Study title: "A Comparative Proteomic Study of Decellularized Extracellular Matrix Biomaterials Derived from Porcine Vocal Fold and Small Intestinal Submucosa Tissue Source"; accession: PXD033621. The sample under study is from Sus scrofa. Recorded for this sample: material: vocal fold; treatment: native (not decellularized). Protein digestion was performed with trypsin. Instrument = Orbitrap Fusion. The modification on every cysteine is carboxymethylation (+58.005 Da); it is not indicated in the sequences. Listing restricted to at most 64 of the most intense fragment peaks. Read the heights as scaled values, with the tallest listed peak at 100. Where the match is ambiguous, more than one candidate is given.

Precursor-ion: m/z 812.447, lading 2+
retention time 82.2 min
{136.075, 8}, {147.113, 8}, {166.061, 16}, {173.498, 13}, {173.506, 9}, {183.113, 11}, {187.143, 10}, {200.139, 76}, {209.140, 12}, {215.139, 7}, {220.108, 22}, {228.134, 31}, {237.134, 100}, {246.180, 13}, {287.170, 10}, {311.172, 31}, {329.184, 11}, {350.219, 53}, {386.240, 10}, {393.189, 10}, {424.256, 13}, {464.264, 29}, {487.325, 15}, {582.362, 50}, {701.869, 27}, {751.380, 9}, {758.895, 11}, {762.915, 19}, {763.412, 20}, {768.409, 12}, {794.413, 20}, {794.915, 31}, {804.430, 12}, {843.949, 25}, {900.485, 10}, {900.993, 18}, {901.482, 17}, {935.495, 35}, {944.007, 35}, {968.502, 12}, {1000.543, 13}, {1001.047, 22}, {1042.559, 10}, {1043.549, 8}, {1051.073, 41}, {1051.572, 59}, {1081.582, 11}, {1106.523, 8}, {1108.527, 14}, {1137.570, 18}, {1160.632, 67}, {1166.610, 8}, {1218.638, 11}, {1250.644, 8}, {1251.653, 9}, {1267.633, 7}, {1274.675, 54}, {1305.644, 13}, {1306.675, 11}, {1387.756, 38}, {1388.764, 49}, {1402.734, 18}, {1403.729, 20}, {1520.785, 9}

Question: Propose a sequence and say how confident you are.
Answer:
1. VHINPNSLFDIQVK (confident)

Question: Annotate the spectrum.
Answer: y1 at 147.113, a2 at 209.140, b2 at 237.134, y2 at 246.180, b3 at 350.219, b4 at 464.264, y4 at 487.325, y13(2+) at 762.915, y13(2+) 13C at 763.412, b10 at 1137.570, y10 at 1160.632, b11 at 1250.644, b11 13C at 1251.653, y11 at 1274.675, y12 at 1387.756, y12 13C at 1388.764

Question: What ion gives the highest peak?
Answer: For m/z 237.134, the assignment is b2: the first 2 residues (VH), charge 1+.

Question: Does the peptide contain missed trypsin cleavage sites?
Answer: The peptide contains none.